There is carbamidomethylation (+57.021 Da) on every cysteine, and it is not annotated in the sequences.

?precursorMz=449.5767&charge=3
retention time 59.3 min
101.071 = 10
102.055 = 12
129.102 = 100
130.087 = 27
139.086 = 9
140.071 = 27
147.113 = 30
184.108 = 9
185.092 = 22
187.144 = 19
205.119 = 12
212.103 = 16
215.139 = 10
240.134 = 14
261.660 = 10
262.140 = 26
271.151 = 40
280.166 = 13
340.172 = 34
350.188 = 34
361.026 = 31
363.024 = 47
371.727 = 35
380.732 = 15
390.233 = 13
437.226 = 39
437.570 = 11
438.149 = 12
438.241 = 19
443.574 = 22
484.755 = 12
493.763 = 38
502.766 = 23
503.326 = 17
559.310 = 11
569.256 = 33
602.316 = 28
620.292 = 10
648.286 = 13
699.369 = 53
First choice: QTIEDEKLKDK, probability 0.99
Molecular formula: C57H99N15O22
Calculated monoisotopic mass: 1345.7089 Da
Precursor mass error: -0.5 ppm
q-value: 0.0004
Species: Caenorhabditis elegans
Order not fixed by the main ion series: Q1-T2, E6-K7
Explained peaks: {"147.113": "y1", "262.140": "y2", "390.233": "y3", "503.326": "y4", "380.732": "y6++", "438.241": "y7++", "502.766": "y8++", "559.310": "y9++", "129.102": "y1-H2O", "130.087": "y1-NH3", "371.727": "y6-H2O++", "493.763": "y8-H2O++", "212.103": "b2-H2O", "569.256": "b5-H2O", "101.071": "a1", "443.574": "p-H2O+++", "102.055": "imm E"}

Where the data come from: The origin of the sample is Caenorhabditis elegans. Sample conditions: material: whole animals, neuronal proteins labelled by TurboID; genotype: pkc-1(nj3) loss of function; pan-neuronal TurboID; time: young adult; extract: streptavidin-enriched proteins, phosphopeptides. For digestion, trypsin was used. Peptides were fragmented with HCD and the spectra were recorded on Q Exactive HF.